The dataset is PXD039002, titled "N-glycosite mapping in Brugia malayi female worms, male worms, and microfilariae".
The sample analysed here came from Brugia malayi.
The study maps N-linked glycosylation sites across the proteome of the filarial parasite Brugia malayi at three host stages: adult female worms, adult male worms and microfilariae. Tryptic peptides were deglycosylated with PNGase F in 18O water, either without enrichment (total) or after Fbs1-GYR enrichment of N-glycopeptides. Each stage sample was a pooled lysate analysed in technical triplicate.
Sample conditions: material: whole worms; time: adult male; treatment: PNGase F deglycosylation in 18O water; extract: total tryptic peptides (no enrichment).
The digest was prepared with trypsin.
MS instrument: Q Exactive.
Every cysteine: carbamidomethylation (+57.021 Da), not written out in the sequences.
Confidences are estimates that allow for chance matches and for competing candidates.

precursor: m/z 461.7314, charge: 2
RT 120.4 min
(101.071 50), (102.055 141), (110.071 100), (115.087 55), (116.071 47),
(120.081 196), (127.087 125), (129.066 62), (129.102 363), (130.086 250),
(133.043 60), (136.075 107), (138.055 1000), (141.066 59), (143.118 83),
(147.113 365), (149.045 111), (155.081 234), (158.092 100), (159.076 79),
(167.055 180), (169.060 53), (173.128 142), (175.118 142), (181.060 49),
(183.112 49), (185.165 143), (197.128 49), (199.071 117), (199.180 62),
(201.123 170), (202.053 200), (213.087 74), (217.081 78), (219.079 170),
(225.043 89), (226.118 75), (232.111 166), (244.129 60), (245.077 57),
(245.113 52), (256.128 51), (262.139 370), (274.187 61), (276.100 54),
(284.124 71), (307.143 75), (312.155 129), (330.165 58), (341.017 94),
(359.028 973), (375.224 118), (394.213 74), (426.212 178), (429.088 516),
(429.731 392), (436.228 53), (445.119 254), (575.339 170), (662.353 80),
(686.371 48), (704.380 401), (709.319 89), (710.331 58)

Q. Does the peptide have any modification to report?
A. Yep: oxidation on M2.

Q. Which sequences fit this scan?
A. AM[Oxidation]ESLIDK - 0.99

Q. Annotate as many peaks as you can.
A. 147.113 y1, 262.139 y2, 375.224 y3, 575.339 y5, 704.380 y6, 426.212 y7++, 219.079 b2, 129.102 y1-H2O, 130.086 y1-NH3, 244.129 y2-H2O, 245.113 y2-NH3, 686.371 y6-H2O, 394.213 y7-CH4SO++, 155.081 b2-CH4SO, 284.124 b3-CH4SO, 429.731 precursor-CH4SO++, 312.155 int ESL-H2O, 330.165 int ESL, 102.055 imm. E

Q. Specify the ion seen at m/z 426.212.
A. The ion at m/z 426.212 is y7++, corresponding to the last 7 residues (MESLIDK), charge 2+.

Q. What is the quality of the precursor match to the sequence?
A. theoretical_mz=461.7311; error=+0.6 ppm.